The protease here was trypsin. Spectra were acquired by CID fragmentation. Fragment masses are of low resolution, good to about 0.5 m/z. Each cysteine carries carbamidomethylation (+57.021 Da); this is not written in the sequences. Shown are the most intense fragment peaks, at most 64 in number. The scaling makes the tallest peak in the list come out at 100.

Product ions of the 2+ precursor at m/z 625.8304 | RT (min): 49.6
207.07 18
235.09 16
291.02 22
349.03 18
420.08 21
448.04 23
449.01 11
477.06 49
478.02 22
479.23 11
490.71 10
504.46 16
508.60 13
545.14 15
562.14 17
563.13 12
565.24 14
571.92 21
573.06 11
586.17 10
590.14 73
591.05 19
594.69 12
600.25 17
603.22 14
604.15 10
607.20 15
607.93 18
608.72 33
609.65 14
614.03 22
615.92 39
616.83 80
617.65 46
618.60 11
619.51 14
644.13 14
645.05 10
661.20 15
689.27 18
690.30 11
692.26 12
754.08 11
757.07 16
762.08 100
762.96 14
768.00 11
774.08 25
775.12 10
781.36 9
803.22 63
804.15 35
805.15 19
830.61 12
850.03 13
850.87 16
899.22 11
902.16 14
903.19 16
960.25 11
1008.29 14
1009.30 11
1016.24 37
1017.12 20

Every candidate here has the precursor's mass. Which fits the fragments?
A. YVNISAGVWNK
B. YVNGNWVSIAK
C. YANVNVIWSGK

C, YANVNVIWSGK.

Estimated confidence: very high
Peak labels: 291.02 y3 | 477.06 y4 | 590.14 y5 | 689.27 y6 | 803.22 y7 | 1016.24 y9 | 508.60 y9^2 | 235.09 b2 | 349.03 b3 | 448.04 b4 | 562.14 b5 | 661.20 b6 | 960.25 b8 | 644.13 b6-NH3 | 420.08 a4 | 616.83 prec-H2O^2 | 478.02 y4 isotope | 591.05 y5 isotope | 804.15 y7 isotope | 1017.12 y9 isotope